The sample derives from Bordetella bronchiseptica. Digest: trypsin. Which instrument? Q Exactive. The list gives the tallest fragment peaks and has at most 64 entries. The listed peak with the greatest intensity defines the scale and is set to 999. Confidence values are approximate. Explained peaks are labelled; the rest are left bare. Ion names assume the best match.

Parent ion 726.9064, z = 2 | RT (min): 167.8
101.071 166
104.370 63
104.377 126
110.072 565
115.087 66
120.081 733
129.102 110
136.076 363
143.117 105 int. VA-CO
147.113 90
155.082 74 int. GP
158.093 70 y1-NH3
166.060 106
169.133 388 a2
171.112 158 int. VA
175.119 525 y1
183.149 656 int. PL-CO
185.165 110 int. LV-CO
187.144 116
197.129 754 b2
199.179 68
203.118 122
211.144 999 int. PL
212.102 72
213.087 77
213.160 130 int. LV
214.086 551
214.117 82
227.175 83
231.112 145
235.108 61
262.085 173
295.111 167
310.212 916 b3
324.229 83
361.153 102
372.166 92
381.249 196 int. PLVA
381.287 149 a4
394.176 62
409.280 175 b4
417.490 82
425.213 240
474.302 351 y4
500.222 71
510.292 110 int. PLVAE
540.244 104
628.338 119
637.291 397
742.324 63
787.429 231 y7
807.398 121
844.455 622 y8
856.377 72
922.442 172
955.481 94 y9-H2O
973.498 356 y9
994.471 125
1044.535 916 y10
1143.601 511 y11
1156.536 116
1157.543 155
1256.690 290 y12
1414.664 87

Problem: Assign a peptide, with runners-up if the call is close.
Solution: {"VPLVAEGPTDVLSR": "secure"}

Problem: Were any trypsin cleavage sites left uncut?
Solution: Zero.